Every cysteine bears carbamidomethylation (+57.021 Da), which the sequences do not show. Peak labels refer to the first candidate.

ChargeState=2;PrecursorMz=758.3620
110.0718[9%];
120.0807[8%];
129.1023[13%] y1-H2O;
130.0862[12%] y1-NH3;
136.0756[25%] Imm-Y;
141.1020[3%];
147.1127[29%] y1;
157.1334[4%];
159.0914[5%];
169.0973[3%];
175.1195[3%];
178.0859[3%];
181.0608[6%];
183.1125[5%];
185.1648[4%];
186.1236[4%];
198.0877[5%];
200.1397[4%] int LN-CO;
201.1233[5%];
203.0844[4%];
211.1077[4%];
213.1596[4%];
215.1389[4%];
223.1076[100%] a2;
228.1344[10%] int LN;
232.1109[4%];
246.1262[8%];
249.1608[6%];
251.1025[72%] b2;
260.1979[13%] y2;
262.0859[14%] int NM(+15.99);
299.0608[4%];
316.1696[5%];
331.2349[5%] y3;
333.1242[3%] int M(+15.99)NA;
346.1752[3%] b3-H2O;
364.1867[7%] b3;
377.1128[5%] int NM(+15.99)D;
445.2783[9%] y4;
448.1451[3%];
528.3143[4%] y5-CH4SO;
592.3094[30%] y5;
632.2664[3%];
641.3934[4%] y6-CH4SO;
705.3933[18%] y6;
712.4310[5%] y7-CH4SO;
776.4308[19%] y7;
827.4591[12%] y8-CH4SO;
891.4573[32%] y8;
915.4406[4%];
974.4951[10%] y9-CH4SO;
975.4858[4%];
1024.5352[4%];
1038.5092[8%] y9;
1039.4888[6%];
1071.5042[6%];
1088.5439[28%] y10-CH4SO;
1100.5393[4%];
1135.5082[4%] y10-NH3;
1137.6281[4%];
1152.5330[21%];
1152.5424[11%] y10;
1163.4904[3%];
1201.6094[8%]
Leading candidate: SYLNM(+15.99)DAIM(+15.99)NAIK (0.99)
Modified residues: oxidation on M5 and oxidation on M9 | Precursor mass error: -1.0 ppm | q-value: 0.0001 | Protein: Propionyl-CoA carboxylase alpha chain, mitochondrial (pcca, Q6DGE2) | Location: 101-113 | Organism: Danio rerio | Measured neutral mass: 1514.709 Da

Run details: Species: Danio rerio. The study tests how loss of Opa1, the gene behind autosomal optic atrophy, affects mitochondrial proteins in vivo, using zebrafish opa1 crispant larvae. Heads of opa1 crispant and buffer-injected control larvae at about 123 hours post fertilisation were compared by label-free proteomics. Conditions of this sample: material: larval heads. enzyme=trypsin. Which instrument? Q Exactive. Fragment m/z values are singly charged equivalents where a charge could be assigned, and as recorded otherwise.